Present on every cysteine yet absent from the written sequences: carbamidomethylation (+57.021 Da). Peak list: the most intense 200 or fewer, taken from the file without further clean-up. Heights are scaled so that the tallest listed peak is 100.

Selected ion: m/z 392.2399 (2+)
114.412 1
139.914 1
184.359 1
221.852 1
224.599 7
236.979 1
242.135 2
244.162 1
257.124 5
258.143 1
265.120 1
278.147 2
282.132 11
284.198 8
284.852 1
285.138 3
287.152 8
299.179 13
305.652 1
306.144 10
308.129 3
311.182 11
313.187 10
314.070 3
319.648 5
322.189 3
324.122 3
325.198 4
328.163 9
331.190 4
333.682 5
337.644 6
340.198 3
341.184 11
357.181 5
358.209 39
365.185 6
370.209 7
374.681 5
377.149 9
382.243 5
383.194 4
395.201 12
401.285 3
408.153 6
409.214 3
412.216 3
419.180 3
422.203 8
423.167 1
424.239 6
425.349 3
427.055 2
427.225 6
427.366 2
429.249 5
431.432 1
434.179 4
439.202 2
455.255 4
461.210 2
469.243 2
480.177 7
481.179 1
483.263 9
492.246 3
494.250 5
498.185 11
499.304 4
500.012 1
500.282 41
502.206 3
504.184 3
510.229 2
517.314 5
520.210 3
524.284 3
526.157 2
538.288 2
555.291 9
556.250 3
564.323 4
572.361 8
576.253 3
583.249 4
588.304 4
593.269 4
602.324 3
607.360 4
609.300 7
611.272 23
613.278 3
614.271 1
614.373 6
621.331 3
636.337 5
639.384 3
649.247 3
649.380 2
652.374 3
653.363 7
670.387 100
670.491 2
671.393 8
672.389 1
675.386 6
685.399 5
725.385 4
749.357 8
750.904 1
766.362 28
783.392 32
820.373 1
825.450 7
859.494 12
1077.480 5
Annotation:
- y(2), 244.162
- y(3), 358.209
- y(4), 429.249
- y(5), 500.282
- y(7), 670.387
- b(3), 284.198
- y(3)-H2O, 340.198
- y(3)-NH3, 341.184
- y(4)-NH3, 412.216
- y(5)-NH3, 483.263
- y(5)-NH3++, 242.135
- y(7)-NH3, 653.363
- internal AAN, 257.124
- internal GLAA, 313.187
- internal LAAN, 370.209
- y(7) isotope, 671.393
Peptide call: IGLAANPK
Conf.: firm, 98%
Close rivals: n/a
PTMs: none | Elemental formula: C35H62N10O10 | Error: +0.3 ppm | Cleavages seen: 5 of 7 | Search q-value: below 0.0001 | Order not fixed by the main ion series: G2-L3, P7-K8

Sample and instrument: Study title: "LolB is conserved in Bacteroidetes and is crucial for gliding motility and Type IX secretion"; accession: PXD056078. The sample derives from Flavobacterium johnsoniae. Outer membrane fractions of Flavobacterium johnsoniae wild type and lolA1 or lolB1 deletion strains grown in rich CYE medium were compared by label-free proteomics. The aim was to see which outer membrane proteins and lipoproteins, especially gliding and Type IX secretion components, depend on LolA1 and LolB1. Enzyme used for proteolysis: trypsin. For these measurements the instrument was timsTOF Pro.